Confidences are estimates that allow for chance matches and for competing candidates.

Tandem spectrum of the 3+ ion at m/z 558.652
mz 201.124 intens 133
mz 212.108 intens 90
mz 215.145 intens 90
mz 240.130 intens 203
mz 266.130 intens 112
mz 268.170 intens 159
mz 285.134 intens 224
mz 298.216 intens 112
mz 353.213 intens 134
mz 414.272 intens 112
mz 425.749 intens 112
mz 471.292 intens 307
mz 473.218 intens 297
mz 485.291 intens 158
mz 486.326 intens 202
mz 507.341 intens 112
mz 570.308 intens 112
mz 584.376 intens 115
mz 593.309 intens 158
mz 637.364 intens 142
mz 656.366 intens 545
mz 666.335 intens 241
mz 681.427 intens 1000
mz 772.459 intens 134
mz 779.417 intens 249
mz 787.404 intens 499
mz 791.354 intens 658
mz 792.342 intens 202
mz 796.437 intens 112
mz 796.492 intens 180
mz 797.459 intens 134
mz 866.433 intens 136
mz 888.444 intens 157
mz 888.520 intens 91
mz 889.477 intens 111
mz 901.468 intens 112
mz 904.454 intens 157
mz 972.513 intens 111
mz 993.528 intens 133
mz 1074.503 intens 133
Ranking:
1) MGLVHQLVDPLGPGLK (confidence 0.90)
Calculated monoisotopic mass: 1672.9334 Da | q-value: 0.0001 | Order not fixed by the main ion series: M1-V4, H5-Q6, V8-D9, P13-K16
Peak identities: 414.272: y_4; 471.292: y_5 +G; 584.376: y_6 +L; 681.427: y_7 +P; 637.364: y_12 2+; 666.335: b_6; 779.417: b_7 +L; 993.528: b_9 +VD

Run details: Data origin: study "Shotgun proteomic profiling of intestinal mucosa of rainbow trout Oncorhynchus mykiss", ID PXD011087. The sample analysed here came from Oncorhynchus mykiss. Proteins were cut into peptides with trypsin. Spectra from TripleTOF 5600.